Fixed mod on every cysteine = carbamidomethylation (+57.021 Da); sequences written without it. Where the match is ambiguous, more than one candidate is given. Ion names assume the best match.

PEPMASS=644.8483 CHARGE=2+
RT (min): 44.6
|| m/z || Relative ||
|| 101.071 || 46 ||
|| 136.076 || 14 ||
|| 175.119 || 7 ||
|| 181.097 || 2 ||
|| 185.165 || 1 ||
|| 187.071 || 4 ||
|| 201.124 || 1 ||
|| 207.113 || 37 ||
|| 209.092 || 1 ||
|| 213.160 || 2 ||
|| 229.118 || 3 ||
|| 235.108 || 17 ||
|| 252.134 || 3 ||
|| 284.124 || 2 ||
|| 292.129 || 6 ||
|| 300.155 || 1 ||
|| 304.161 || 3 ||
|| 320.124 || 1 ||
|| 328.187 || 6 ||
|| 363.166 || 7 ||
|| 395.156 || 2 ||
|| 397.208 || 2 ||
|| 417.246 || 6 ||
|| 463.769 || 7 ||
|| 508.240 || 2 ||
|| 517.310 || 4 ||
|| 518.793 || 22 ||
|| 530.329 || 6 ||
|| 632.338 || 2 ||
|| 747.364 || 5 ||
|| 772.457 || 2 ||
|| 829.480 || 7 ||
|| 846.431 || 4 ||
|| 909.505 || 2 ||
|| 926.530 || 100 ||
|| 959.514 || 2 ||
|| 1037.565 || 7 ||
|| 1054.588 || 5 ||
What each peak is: 175.119: y1 +R; 304.161: y2 +E; 417.246: y3 +L; 530.329: y4 +L; 772.457: y6 +EL; 829.480: y7 +G; 926.530: y8 +P; 463.769: y8++; 1054.588: y9 +Q; 235.108: b2 +AY; 363.166: b3 +Q; 909.505: y8-NH3; 1037.565: y9-NH3; 518.793: y9-H2O++; 207.113: a2; 187.071: GE internal; 284.124: PGE internal; 292.129: YQ internal; 300.155: GEL internal; 397.208: PGEL internal; 101.071: imm Q; 136.076: imm Y
Suggested sequence: AYQPGELLLER
Est. probability: 99%
Competing matches: nothing close
Calculated mass: 1287.6823 Da
Cleavages seen: 8 of 10
Protein's organism: Synechocystis sp.
Neutral mass: 1287.682 Da
Order taken from the database: A1-Y2, E6-L7

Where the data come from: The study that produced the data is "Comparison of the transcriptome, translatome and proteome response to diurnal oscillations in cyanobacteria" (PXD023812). The sample under study is from Synechocystis sp. PCC 6803 substr. GT-I. The sample: strain: PCC 6803 substrain GT-I; material: cells; medium: BG-11; setting: turbidostat photobioreactor, artificial day-night light regime, 7% CO2. Cleaved with trypsin. Fragmentation by HCD; spectra measured on Q Exactive HF.